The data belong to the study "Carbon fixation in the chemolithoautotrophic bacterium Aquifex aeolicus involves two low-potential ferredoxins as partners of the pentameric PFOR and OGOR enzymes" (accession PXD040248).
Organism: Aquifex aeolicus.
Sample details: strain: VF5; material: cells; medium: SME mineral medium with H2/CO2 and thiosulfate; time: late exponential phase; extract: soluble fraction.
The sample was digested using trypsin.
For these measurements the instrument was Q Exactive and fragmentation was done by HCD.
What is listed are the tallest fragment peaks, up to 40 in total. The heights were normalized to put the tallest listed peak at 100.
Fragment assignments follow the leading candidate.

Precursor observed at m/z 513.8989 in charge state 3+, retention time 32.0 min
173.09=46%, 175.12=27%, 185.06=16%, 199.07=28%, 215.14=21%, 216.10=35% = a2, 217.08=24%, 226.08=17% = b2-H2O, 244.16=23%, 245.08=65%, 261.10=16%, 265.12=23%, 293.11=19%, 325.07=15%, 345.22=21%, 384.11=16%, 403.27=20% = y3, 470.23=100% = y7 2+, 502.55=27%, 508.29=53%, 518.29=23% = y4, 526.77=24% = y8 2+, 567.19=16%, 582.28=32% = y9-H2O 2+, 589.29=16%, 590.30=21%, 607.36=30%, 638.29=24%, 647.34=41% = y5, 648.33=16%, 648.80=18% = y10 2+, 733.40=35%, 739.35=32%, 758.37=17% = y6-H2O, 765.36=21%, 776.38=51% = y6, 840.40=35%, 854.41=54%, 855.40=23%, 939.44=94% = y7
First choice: NEDEIYEEDKQK
How sure: confident
Chemical formula: C64H98N16O28
Theoretical neutral mass: 1538.6736 Da
Precursor mass error: +0.8 ppm
Bonds covered: 7 of 11
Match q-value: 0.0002
Protein match: Valine--tRNA ligase (valS, O67411)
Residues: 1002-1013
Organism: Aquifex aeolicus
Order not fixed by the main ion series: N1-E2, D3-E4, K10-K12